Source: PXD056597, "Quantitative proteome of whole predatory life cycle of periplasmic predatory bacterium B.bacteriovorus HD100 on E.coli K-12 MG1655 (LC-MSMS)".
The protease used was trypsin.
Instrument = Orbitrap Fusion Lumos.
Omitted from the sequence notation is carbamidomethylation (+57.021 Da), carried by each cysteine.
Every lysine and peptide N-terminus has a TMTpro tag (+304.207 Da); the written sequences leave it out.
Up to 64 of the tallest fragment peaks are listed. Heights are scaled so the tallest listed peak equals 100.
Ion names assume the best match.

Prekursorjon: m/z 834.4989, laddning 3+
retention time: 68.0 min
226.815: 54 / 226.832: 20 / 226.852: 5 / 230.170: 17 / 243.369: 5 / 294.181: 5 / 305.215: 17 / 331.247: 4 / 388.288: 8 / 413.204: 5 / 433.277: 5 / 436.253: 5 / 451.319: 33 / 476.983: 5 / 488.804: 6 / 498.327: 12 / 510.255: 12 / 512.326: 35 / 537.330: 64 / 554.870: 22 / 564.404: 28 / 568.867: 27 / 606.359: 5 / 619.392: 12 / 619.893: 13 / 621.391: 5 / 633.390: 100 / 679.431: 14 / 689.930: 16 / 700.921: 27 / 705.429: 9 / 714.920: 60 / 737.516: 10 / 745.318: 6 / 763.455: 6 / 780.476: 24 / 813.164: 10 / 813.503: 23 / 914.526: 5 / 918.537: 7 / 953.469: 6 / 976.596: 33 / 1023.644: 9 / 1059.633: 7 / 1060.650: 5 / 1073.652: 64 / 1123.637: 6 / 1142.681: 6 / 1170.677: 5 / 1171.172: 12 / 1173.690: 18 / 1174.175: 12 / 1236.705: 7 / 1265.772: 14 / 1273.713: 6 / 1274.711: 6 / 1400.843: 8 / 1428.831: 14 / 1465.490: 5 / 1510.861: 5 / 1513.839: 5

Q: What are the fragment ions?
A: 451.32 -> y1; 564.40 -> y2; 679.43 -> y3; 780.48 -> y4; 976.60 -> y6; 488.80 -> y6(2+); 1073.65 -> y7; 537.33 -> y7(2+); 1236.71 -> y8; 737.52 -> b1; 1023.64 -> b4; 512.33 -> b4(2+); 568.87 -> b5(2+); 1265.77 -> b6; 633.39 -> b6(2+); 1428.83 -> b7; 714.92 -> b7(2+); 1400.84 -> a7; 294.18 -> int. PPV; 413.20 -> int. PVTD; 510.26 -> int. PPVTD; 305.22 -> tag ion

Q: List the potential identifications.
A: KTGQIEYPPVTDLK (99%)

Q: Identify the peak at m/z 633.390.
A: m/z 633.390 is assigned as b6(2+), that is, the first 6 residues (KTGQIE), charge 2+.